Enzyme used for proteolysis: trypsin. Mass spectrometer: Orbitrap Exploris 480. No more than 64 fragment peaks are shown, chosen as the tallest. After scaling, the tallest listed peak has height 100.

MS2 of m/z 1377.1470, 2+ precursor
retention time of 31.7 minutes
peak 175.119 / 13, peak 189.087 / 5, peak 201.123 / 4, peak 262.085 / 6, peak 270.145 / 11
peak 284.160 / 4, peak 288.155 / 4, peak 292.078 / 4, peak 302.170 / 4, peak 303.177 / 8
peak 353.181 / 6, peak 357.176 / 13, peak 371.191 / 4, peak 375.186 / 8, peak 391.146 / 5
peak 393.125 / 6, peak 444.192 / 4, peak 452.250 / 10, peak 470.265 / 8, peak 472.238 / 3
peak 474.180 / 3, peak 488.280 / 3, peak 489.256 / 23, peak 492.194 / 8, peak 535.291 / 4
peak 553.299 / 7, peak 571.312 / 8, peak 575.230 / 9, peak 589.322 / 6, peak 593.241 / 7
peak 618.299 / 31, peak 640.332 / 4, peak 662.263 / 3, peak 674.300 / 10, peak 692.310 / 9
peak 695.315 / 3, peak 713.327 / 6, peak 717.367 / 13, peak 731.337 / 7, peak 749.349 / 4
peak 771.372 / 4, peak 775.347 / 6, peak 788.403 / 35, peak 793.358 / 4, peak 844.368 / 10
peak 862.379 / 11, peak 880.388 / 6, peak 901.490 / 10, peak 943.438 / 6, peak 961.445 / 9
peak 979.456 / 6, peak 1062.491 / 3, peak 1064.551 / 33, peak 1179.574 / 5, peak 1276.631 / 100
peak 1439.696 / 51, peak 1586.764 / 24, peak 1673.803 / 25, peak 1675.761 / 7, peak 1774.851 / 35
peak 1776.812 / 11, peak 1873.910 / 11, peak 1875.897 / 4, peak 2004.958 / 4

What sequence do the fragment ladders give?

The 2+ precursor ion, m/z 1377.1470, has neutral mass 2752.279 Da.

Series: y; read from: C-terminus; start: water plus a proton (19.018):
y1 175.119: +156.101 = R
y2 303.177: +128.058 = Q
y3 489.256: +186.079 = W
y4 618.299: +129.043 = E
y5 717.367: +99.068 = V
y6 788.403: +71.036 = A
y7 901.490: +113.087 = L/I
y8 1064.551: +163.061 = Y
y9 1179.574: +115.023 = D
y10 1276.631: +97.057 = P
y11 1439.696: +163.065 = Y
y12 1586.764: +147.068 = F
y13 1673.803: +87.039 = S
y14 1774.851: +101.048 = T
y15 1873.910: +99.059 = V
y16 2004.958: +131.048 = M
Last y ion to whole peptide (MH+): 748.33 = a gap, not read here

From a start of one proton (1.007), the b ions read from the N-terminal end:
b2 189.087: +188.080 = a gap, perhaps G + M, or S + T
b3 288.155: +99.068 = V
b4 375.186: +87.031 = S
b6 589.322: +214.136 = a gap, perhaps L/I + T
b7 749.349: +160.027 = C(+57.02)
b8 880.388: +131.039 = M
b9 979.456: +99.068 = V

What the steps support is [188.080]VS[214.136]C[Carbamidomethyl]MVTSFYPDYLAVEWQR; they leave the rest open. I and L are not distinguished.

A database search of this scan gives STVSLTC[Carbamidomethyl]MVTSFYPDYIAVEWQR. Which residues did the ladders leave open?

188.080 = ST (calculated 188.080)
214.136 = LT (calculated 214.132)
Total: 2752.288 Da calculated, 2752.279 Da from the precursor.

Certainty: very high, 99%
Matched peaks: y1 at 175.12 | b2 at 189.09 | internal TV at 201.12 | internal TC[Carbamidomethyl] at 262.09 | b3-H2O at 270.15 | internal SLT-H2O at 284.16 | b3 at 288.16 | internal C[Carbamidomethyl]M at 292.08 | internal SLT at 302.17 | y2 at 303.18 | b4-H2O at 357.18 | b4 at 375.19 | internal C[Carbamidomethyl]MV at 391.15 | internal TC[Carbamidomethyl]M at 393.13 | b5-H2O at 470.27 | y3 at 489.26 | internal TC[Carbamidomethyl]MV at 492.19 | b6-H2O at 571.31 | b6 at 589.32 | y4 at 618.30 | y5 at 717.37 | b7-H2O at 731.34 | b7 at 749.35 | y6-NH3 at 771.37 | y6 at 788.40 | b8-H2O at 862.38 | b8 at 880.39 | y7 at 901.49 | b9-H2O at 961.45 | b9 at 979.46 | b10-H2O at 1062.49 | y8 at 1064.55 | y9 at 1179.57 | y10 at 1276.63 | y11 at 1439.70 | y12 at 1586.76 | y13 at 1673.80 | y14 at 1774.85 | y15 at 1873.91 | y16 at 2004.96